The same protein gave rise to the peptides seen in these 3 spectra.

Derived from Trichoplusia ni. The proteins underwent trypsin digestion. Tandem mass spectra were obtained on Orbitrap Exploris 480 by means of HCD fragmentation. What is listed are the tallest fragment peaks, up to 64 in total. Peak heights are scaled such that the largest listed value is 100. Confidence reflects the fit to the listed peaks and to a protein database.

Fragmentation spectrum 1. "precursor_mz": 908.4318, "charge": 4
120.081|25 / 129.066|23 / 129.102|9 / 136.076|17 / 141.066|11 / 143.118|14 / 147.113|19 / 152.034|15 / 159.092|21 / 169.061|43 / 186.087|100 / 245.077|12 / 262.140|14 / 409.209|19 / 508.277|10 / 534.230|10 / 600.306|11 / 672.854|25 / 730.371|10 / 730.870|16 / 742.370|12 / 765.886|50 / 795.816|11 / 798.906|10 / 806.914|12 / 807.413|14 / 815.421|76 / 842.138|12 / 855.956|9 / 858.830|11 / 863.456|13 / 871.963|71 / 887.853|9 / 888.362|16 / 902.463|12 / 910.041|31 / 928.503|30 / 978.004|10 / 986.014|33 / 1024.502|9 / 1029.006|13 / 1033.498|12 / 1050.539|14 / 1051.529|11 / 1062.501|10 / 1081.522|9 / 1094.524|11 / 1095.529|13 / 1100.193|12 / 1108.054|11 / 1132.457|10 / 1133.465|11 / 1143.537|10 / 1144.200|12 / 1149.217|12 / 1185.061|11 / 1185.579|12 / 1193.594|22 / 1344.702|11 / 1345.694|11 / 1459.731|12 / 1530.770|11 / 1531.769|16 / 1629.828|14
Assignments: 147.11 [y1] | 262.14 [y2] | 409.21 [y3] | 508.28 [y4] | 1344.70 [y11] | 672.85 [y11++] | 1459.73 [y12] | 730.37 [y12++] | 1530.77 [y13] | 765.89 [y13++] | 1629.83 [y14] | 815.42 [y14++] | 871.96 [y15++] | 928.50 [y16++] | 986.01 [y17++] | 1050.54 [y18++] | 1108.05 [y19++] | 1193.59 [y21++] | 1100.19 [y29+++] | 1149.22 [y30+++] | 186.09 [b2] | 534.23 [b5] | 1132.46 [b10] | 888.36 [b16++] | 129.10 [y1-H2O] | 806.91 [y14-NH3++] | 863.46 [y15-NH3++] | 1185.06 [y21-NH3++] | 169.06 [b2-NH3] | 245.08 [internal DE] | 120.08 [Imm-F] | 730.87 [y12++ isotope] | 807.41 [y14-NH3++ isotope] | 1133.47 [b10 isotope] | 1345.69 [y11 isotope] | 1531.77 [y13 isotope]
Call: GQFNSPHGFC(cam)LGNDEDIIVADTNNHRITVFDK 0.99

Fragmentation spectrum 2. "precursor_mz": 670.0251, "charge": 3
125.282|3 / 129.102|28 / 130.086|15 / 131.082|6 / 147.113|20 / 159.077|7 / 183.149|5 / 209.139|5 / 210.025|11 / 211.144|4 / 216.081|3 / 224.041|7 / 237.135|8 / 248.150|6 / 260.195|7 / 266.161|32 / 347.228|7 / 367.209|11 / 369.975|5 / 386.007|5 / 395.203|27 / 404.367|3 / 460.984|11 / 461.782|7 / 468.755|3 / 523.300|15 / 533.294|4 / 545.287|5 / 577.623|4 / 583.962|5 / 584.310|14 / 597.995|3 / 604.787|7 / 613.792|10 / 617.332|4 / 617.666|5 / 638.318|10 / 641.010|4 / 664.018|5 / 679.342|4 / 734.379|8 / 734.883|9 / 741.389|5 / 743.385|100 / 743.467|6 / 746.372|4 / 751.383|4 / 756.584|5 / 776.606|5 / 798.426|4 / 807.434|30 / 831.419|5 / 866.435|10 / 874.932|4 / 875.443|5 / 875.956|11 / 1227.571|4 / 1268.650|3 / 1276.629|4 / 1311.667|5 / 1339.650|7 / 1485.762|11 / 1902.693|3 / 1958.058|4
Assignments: 147.11 [y1] | 260.20 [y2] | 347.23 [y3] | 533.29 [y5] | 741.39 [y7] | 638.32 [y11++] | 1485.76 [y13] | 743.39 [y13++] | 807.43 [y14++] | 875.96 [y15++] | 584.31 [y15+++] | 617.33 [y16+++] | 641.01 [y17+++] | 159.08 [b2] | 395.20 [b4] | 523.30 [b5] | 831.42 [b15++] | 874.93 [b16++] | 129.10 [y1-H2O] | 130.09 [y1-NH3] | 734.38 [y13-H2O++] | 798.43 [y14-H2O++] | 131.08 [a2] | 367.21 [a4] | 664.02 [p-H2O+++] | 183.15 [internal PI-CO] | 209.14 [internal VH-CO] | 211.14 [internal PI] | 237.14 [internal VH] | 266.16 [internal HK] | 617.67 [y16+++ isotope] | 734.88 [y13-H2O++ isotope]
Call: SAVHKPIFC(cam)ARHAGESLK 0.99

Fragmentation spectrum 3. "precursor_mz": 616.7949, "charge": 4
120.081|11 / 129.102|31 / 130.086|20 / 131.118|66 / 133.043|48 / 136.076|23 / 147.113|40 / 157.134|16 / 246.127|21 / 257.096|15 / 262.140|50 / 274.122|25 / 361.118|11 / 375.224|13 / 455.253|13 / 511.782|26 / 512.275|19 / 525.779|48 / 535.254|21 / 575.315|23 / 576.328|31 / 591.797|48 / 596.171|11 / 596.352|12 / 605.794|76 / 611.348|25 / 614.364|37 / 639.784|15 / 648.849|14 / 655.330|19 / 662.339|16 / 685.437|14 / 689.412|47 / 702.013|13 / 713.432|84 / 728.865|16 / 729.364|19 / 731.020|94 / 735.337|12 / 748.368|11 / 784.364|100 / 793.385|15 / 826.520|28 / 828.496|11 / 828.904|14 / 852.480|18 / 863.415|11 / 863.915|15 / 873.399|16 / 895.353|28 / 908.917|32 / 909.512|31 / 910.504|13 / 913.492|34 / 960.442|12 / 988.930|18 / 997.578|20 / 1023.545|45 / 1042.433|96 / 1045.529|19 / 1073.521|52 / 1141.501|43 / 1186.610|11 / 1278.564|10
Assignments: 147.11 [y1] | 262.14 [y2] | 375.22 [y3] | 535.25 [y4] | 735.34 [y6] | 1042.43 [y8] | 1141.50 [y9] | 1278.56 [y10] | 639.78 [y10++] | 702.01 [y17+++] | 731.02 [y18+++] | 784.36 [y19+++] | 274.12 [b2] | 913.49 [b8] | 1073.52 [b9] | 1186.61 [b10] | 662.34 [b11++] | 129.10 [y1-H2O] | 130.09 [y1-NH3] | 246.13 [a2] | 1045.53 [a9] | 361.12 [internal C(cam)EA] | 120.08 [Imm-F] | 133.04 [Imm-C(cam)]
Call: LC(cam)SPRVLSC(cam)LHVFC(cam)EAC(cam)IDK 0.99

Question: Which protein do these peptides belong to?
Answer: Brain tumor protein-like (LOC113508404, A0A7E5X1Z5).

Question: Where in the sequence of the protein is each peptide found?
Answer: LCSPRVLSCLHVFCEACIDK (41-60), SAVHKPIFCARHAGESLK (168-185), GQFNSPHGFCLGNDEDIIVADTNNHRITVFDK (605-636).

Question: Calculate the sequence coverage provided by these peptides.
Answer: The sequence coverage is 70 of 863 residues, equal to 8%.